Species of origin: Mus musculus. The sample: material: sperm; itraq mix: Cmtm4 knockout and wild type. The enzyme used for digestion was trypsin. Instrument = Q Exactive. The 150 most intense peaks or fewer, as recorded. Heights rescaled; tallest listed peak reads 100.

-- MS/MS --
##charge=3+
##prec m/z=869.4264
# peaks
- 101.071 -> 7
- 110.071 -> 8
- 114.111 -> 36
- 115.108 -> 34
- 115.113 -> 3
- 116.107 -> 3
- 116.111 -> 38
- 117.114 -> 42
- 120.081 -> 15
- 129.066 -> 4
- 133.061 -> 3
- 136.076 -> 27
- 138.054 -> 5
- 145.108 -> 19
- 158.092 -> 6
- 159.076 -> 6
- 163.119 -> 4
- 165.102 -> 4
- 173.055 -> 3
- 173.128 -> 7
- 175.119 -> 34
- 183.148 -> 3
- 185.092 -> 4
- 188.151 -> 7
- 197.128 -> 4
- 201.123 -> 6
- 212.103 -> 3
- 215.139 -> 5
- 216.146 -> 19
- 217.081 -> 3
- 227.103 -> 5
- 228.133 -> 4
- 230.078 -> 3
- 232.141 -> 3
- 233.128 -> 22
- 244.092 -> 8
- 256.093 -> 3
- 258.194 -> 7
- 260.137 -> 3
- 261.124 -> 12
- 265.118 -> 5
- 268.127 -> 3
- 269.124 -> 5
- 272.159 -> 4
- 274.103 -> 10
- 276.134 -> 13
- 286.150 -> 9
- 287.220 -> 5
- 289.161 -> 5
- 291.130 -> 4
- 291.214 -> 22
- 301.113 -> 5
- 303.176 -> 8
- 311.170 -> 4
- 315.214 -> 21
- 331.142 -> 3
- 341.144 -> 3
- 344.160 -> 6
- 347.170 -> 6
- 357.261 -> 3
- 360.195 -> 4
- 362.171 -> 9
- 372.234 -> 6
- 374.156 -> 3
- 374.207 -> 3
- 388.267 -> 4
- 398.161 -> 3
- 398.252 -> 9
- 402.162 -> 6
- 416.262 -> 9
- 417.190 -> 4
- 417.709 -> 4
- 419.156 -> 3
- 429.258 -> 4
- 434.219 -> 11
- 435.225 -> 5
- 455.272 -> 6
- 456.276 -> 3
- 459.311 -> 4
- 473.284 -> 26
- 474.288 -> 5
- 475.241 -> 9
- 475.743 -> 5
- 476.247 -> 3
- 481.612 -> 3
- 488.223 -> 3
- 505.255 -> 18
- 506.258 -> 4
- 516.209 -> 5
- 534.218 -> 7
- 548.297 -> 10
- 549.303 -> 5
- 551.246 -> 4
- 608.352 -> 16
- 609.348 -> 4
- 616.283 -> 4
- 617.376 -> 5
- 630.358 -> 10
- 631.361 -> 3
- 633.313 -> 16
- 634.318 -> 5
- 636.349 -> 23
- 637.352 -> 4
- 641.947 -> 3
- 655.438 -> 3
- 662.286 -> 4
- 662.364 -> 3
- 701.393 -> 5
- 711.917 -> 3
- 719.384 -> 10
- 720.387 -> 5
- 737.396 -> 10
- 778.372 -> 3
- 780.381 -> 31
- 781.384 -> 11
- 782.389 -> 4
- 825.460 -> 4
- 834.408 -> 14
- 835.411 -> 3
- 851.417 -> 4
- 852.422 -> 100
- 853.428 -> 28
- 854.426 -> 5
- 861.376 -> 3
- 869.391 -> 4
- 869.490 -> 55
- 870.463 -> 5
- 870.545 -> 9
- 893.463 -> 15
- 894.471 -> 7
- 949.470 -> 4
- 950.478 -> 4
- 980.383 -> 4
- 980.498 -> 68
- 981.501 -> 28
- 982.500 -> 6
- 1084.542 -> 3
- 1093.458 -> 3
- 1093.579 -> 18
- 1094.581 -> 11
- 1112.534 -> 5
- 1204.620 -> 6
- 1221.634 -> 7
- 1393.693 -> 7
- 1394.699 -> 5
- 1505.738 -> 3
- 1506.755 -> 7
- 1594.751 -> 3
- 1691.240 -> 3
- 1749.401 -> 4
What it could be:
1. [iTRAQ4plex]-AVTGYTDPYTGDQISLFQAMQR, 0.99
Modified residues: an iTRAQ 4-plex tag on the N-terminus | Theoretical neutral mass: 2605.2604 Da | Precursor error: -1.2 ppm | Explained intensity: 75% | Backbone bonds with an ion: 20 of 21 | From protein: Epiplakin (Eppk1, Q8R0W0) | Observed mass: 2605.257 Da
Fragment ions:
175.119: y1
303.176: y2
434.219: y3
505.255: y4
633.313: y5
780.381: y6
893.463: y7
980.498: y8
1093.579: y9
1221.634: y10
1393.693: y12
216.146: b1
315.214: b2
416.262: b3
473.284: b4
636.349: b5
737.396: b6
852.422: b7
949.470: b8
1112.534: b9
158.092: y1-NH3
286.150: y2-NH3
417.190: y3-NH3
488.223: y4-NH3
616.283: y5-NH3
1204.620: y10-NH3
398.252: b3-H2O
455.272: b4-H2O
719.384: b6-H2O
834.408: b7-H2O
188.151: a1
287.220: a2
388.267: a3
608.352: a5
1084.542: a9
159.076: internal TG
173.055: internal GD
173.128: internal VT-CO
201.123: internal VT
217.081: internal TD
233.128: internal PY-CO
244.092: internal DQ
256.093: internal TGD-H2O
261.124: internal PY
265.118: internal YT
274.103: internal TGD
276.134: internal FQ
301.113: internal GDQ
331.142: internal QAM
344.160: internal PYT-H2O
347.170: internal FQA
362.171: internal PYT
402.162: internal TGDQ
476.247: internal SLFQ
534.218: internal PYTGD
101.071: imm(Q)
120.081: imm(F)
136.076: imm(Y)
145.108: cleaved tag
114.111: reporter
115.108: reporter
115.113: reporter
116.107: reporter
116.111: reporter
117.114: reporter
435.225: y3 iso1
456.276: b4-H2O iso1
474.288: b4 iso1
506.258: y4 iso1
634.318: y5 iso1
637.352: b5 iso1
720.387: b6-H2O iso1
781.384: y6 iso1
782.389: y6 iso2
835.411: b7-H2O iso1
853.428: b7 iso1
854.426: b7 iso2
894.471: y7 iso1
950.478: b8 iso1
981.501: y8 iso1
982.500: y8 iso2
1094.581: y9 iso1
1394.699: y12 iso1